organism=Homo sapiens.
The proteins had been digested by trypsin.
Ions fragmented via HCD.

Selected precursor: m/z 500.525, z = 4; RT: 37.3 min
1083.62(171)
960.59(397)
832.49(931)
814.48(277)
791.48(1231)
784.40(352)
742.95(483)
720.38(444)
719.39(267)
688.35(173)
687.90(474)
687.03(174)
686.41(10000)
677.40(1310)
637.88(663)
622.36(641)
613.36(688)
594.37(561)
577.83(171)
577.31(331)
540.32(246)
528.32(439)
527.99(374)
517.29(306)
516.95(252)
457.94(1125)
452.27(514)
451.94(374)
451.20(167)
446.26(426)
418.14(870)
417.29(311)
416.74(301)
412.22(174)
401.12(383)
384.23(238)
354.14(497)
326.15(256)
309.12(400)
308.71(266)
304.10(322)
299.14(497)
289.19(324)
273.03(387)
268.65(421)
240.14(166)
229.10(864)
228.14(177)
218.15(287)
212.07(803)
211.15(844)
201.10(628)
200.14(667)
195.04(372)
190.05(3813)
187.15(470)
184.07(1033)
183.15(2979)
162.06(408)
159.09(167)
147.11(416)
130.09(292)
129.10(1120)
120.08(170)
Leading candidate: [Acetyl]-M[Oxidation]NNPIPSNLKSEAKKAAK
How sure: 0.99
Could also be: none
Mods: acetylation on the N-terminus and oxidation on M1 | Formula: C85H147N25O28S | Theoretical neutral mass: 1998.0568 Da | Bonds covered: 14 of 17 | Protein match: SH3 domain-containing YSC84-like protein 1 (SH3YL1, Q96HL8) | Protein's organism: Homo sapiens | Neutral mass: 1998.071 Da
Peak identities: y_1-H2O (129.10), y_1-NH3 (130.09), y_1 (147.11), a_1 (162.06), PI-CO internal (183.15), b_1 (190.05), y_2-H2O (200.14), NN-CO internal (201.10), PI internal (211.15), y_2 (218.15), NL internal (228.14), NN internal (229.10), y_3 (289.19), PSN internal (299.14), b_2 (304.10), y_6++ (308.71), NNP internal (326.15), b_3-CH4SO (354.14), b_3-NH3 (401.12), IPSN internal (412.22), y_4 (417.29), b_3 (418.14), b_4-CH4SO (451.20), y_13+++ (457.94), y_15+++ (527.99), y_15+++ isotope (528.32), PSNLK internal (540.32), y_11++ (594.37), PIPSNL internal (622.36), y_12++ (637.88), y_13-H2O++ (677.40), y_13++ (686.41), y_14++ (742.95), y_15++ (791.48), y_8-H2O (814.48), y_8 (832.49), y_9 (960.59)